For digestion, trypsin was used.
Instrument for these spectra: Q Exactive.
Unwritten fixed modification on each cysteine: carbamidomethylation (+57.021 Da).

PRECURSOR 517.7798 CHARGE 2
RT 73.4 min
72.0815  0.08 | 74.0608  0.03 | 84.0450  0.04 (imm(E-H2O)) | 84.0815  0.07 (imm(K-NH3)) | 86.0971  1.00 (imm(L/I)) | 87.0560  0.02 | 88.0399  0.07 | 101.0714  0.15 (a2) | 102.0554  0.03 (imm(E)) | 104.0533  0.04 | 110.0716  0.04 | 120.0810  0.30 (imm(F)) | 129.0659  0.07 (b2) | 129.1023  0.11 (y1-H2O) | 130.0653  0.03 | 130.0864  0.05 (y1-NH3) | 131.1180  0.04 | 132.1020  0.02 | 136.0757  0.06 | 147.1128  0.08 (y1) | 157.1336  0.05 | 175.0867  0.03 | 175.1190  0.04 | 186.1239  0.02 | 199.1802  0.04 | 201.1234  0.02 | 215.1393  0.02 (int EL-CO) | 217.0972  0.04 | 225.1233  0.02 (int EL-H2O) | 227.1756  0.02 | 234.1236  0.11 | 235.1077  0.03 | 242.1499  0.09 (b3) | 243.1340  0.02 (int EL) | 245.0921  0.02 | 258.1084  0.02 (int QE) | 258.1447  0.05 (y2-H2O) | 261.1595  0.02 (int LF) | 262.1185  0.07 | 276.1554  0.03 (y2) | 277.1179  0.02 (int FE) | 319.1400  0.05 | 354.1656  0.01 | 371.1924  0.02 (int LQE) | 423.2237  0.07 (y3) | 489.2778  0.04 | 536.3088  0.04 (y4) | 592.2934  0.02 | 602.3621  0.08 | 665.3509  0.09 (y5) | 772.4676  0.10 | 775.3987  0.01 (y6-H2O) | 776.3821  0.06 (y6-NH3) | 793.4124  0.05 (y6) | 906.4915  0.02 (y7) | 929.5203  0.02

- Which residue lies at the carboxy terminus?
  Lysine, written K.

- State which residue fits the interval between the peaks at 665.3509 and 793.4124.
  The gap equals 128.0615 and corresponds to glutamine (Q), which has a residue mass of 128.0586.

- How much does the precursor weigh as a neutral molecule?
  The calculation (m/z − 1.00728) × 2 returns 1033.545 Da.

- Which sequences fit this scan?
  GALQELFEK 0.99

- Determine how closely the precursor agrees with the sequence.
  Since the calculated m/z is 517.7795, the error works out to +0.6 ppm.

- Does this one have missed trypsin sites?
  Zero.